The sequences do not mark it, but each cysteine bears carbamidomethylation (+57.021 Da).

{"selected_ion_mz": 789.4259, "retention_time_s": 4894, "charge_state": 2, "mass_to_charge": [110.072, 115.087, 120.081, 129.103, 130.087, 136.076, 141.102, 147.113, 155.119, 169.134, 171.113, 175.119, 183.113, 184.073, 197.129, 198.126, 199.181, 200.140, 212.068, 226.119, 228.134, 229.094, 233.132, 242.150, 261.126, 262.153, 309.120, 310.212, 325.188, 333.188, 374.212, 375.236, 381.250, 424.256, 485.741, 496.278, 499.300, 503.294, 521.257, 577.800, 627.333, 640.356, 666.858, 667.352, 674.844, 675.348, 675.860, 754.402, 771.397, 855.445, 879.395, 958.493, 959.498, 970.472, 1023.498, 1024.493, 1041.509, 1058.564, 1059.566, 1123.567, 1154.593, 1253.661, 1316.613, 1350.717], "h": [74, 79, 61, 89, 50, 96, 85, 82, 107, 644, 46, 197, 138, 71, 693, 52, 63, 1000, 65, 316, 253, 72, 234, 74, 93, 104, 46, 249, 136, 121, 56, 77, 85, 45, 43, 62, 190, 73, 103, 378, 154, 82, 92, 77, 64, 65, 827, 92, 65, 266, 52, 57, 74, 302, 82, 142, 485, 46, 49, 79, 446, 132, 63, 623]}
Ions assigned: {"a2": 200.14, "y12^2": 675.86, "int PV": 197.13, "int PV-28": 169.13, "y12": 1350.72, "y9": 1041.51, "y10": 1154.59, "y10^2": 577.80, "y8": 970.47, "y7": 855.45, "b2": 228.13, "int IPV": 310.21, "y1": 175.12, "y11^2": 627.33, "b3": 325.19, "y11": 1253.66, "y2": 262.15, "y9^2": 521.26, "y12-18^2": 666.86, "y6": 754.40, "int PVLA": 381.25, "y5": 640.36, "y9-18": 1023.50, "y3": 375.24, "y12-17^2": 667.35, "int QI": 242.15, "immonium H": 110.07, "y4": 503.29, "int PVLAD": 496.28, "b4": 424.26, "y8^2": 485.74}
ID: NIPVLADTNHQISR
Confidence: high
Formula: C67H112N22O22
Calculated mass: 1576.8322 Da
Explained intensity: 73%
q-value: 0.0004
Protein's organism: Caenorhabditis elegans
Order taken from the database: N1-I2

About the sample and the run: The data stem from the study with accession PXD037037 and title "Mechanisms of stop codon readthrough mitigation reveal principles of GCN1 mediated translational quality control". Organisms in this study: Caenorhabditis elegans and Homo sapiens. The proteins were cleaved with trypsin. Instrument: Q Exactive HF (fragmentation by HCD).